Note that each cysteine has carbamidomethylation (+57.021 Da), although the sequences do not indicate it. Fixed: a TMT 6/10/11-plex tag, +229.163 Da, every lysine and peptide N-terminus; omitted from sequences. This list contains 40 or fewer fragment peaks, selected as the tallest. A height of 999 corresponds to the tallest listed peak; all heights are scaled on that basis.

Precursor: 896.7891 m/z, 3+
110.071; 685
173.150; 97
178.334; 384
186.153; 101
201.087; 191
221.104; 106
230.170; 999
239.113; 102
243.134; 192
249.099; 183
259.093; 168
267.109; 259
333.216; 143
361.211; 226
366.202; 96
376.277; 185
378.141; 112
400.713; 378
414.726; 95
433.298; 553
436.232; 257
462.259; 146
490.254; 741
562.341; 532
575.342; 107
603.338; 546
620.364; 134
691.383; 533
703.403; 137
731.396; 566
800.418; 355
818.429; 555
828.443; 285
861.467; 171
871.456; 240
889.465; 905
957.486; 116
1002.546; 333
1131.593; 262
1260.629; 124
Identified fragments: [(230.170, "whole tag"), (889.465, "b6"), (490.254, "b2"), (110.071, "imm H"), (731.396, "b4"), (818.429, "b5"), (433.298, "y2"), (603.338, "b3"), (691.383, "y4"), (562.341, "y3"), (800.418, "b5-H2O"), (1002.546, "b7"), (828.443, "y5"), (1131.593, "b8"), (267.109, "EH internal"), (871.456, "b6-H2O"), (361.211, "b1"), (243.134, "EL internal"), (201.087, "EA internal"), (376.277, "y1"), (249.099, "EH-H2O internal"), (861.467, "a6"), (259.093, "EE internal"), (462.259, "a2"), (333.216, "a1"), (703.403, "a4"), (1260.629, "b9"), (957.486, "y6"), (575.342, "a3"), (239.113, "EH-CO internal"), (414.726, "y5²⁺")]
ID: MELQSALEEAEASLEHEEGK - firm
Calculated monoisotopic mass: 2687.3366 Da
Explained intensity: 86%
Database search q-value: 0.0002
Precursor neutral mass: 2687.345 Da

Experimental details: The sample derives from Homo sapiens. Sample conditions: material: lower extremity artery. Protein digestion was performed with trypsin. Setup: TripleTOF 5600, HCD.